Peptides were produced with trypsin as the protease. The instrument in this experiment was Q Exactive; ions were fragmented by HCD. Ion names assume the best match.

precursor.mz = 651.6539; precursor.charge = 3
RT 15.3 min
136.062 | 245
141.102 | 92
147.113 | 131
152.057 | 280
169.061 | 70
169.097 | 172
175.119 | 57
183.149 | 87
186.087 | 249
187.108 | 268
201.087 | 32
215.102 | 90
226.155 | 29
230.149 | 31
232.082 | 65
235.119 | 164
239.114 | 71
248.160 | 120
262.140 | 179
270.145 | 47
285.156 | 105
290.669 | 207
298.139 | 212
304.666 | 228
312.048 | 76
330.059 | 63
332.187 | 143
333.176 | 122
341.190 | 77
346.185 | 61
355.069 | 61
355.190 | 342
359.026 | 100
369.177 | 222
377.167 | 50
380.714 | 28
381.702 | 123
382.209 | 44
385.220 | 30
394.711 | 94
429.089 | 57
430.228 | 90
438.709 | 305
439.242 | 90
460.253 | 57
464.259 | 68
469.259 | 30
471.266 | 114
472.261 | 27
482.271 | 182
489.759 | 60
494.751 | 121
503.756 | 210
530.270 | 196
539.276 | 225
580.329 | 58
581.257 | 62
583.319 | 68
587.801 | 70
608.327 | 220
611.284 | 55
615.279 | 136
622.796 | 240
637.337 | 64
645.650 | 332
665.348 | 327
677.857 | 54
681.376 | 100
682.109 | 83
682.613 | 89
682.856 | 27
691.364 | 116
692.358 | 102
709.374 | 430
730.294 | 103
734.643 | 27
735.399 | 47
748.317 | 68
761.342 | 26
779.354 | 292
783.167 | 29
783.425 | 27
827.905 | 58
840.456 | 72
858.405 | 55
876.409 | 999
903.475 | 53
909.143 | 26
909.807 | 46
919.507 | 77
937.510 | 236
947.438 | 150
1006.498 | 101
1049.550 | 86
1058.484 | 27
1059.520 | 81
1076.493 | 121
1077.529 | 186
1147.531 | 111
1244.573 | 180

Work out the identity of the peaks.
y_1 147.113
y_2 262.140
y_3 377.167
y_5 581.257
y_7 779.354
y_8 876.409
y_8++ 438.709
y_9 947.438
y_10 1076.493
y_11 1147.531
y_12 1244.573
y_12++ 622.796
b_5 471.266
b_6 608.327
b_6++ 304.666
b_7 709.374
b_7++ 355.190
b_10 1006.498
b_10++ 503.756
b_11++ 539.276
b_12++ 587.801
y_7-H2O 761.342
y_8-H2O 858.405
y_10-H2O 1058.484
b_7-H2O 691.364
b_7-H2O++ 346.185
b_8-H2O++ 394.711
b_9-H2O++ 430.228
b_10-H2O++ 494.751
b_11-H2O 1059.520
b_11-H2O++ 530.270
a_6 580.329
a_7 681.376
precursor-H2O+++ 645.650
int(PA-CO) 141.102
int(PA) 169.097
int(AE) 201.087
int(HT) 239.114
int(TPA) 270.145
int(PAE) 298.139
int(PAEA) 369.177
int(PPTGFD) 615.279

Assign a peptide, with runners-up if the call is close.
  SRVGAHTPAEAPPTGFDDK (prob. 99%)

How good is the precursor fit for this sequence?
The mass error is +0.5 ppm, as the calculated m/z is 651.6535.

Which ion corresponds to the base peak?
mz=876.409; ion=y_8; description=the last 8 residues (PPTGFDDK), charge 1+